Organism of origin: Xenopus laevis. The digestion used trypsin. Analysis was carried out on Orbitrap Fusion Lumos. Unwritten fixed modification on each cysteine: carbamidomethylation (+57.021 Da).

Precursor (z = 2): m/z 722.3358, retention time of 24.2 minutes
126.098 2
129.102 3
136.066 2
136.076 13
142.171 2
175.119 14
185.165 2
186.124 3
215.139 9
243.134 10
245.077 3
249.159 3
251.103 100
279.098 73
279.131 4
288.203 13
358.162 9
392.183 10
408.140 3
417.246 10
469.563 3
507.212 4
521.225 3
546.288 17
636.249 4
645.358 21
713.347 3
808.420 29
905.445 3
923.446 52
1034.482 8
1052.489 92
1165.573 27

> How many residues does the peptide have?
The peptide is 11 residues long.

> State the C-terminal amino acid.
Arginine, R.

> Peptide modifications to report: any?
None.

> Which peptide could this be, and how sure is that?
DYIEDYVEELR, near certain

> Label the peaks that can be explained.
136.08 [immonium Y] | 175.12 [y1] | 215.14 [int IE-CO] | 243.13 [int IE] | 245.08 [int ED] | 251.10 [a2] | 279.10 [b2] | 288.20 [y2] | 358.16 [int IED] | 392.18 [b3] | 408.14 [int EDY] | 417.25 [y3] | 507.21 [int EDYV] | 521.23 [b4] | 546.29 [y4] | 636.25 [b5] | 645.36 [y5] | 808.42 [y6] | 923.45 [y7] | 1034.48 [y8-H2O] | 1052.49 [y8] | 1165.57 [y9]

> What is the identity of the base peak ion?
m/z 251.103 is a2: the first 2 residues (DY), charge 1+, minus CO.

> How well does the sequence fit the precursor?
By calculation the m/z is 722.3355, which means an error of +0.4 ppm.